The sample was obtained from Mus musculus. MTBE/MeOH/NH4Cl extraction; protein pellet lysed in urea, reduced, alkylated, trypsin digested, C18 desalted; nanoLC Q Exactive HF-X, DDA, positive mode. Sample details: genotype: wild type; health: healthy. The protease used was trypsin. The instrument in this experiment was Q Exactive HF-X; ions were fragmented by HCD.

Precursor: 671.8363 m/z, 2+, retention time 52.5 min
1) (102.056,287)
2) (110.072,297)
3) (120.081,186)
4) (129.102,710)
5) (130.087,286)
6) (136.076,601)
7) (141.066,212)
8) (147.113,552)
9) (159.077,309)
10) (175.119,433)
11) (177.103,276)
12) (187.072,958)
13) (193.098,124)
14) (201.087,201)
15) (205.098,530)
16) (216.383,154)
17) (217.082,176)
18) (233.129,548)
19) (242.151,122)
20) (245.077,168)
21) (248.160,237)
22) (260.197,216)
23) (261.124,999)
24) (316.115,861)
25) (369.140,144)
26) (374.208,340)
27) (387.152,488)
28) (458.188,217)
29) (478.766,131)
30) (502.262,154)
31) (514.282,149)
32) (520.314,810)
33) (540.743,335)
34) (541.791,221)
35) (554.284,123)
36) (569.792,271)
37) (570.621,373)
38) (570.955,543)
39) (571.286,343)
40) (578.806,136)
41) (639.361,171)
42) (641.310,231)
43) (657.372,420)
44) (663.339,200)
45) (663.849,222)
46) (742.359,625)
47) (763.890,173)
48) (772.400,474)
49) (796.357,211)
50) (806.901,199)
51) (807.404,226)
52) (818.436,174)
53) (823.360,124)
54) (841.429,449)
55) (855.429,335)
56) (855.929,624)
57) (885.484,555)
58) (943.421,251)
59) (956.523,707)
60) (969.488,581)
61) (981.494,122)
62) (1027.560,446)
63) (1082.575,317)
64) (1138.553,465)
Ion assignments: E immonium 102.056 | H immonium 110.072 | y1-H2O 129.102 | y1-NH3 130.087 | Y immonium 136.076 | y1 147.113 | a2 159.077 | b2 187.072 | int(EA) 201.087 | int(DE-CO) 217.082 | int(PY-CO) 233.129 | int(DE) 245.077 | y2 260.197 | int(PY) 261.124 | b3 316.115 | b4-H2O 369.140 | int(PYL) 374.208 | b4 387.152 | b5 458.188 | y8^2 478.766 | y9^2 514.282 | y4 520.314 | y10^2 578.806 | y5 657.372 | y6 772.400 | b8 823.360 | y7 885.484 | y8 956.523 | y9 1027.560
Candidate sequences:
#1 ADEAALDHPYLK, probability 99%
Monoisotopic mass: 1341.6565 Da | Mass error: +1.2 ppm | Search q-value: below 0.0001 | Species: Mus musculus | Observed mass: 1341.658 Da | Residues whose order the peaks leave open: A1-D2, P9-Y10